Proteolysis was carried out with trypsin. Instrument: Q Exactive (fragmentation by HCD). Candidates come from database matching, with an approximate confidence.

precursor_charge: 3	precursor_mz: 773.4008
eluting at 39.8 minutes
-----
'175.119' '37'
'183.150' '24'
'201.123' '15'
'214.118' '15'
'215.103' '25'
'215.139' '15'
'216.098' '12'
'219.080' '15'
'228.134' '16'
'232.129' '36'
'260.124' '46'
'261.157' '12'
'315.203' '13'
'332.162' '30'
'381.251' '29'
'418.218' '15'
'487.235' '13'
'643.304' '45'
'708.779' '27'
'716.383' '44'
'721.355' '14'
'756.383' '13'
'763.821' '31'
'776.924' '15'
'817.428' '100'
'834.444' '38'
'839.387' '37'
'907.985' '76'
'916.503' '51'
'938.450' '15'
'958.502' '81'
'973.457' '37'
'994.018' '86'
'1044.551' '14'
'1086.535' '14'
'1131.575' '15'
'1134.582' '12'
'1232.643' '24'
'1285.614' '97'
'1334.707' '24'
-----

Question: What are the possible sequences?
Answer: SATKEEQAQITSQVTGQIGWR [90%]

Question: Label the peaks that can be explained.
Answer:
y(1) 175.119
a(3) 232.129
b(3) 260.124
y(3) 418.218
b(9) 2+ 487.235
y(6) 716.383
y(7) 817.428
y(8) 916.503
b(9) 973.457
y(9) 1044.551
b(10) 1086.535
y(10) 1131.575
y(11) 1232.643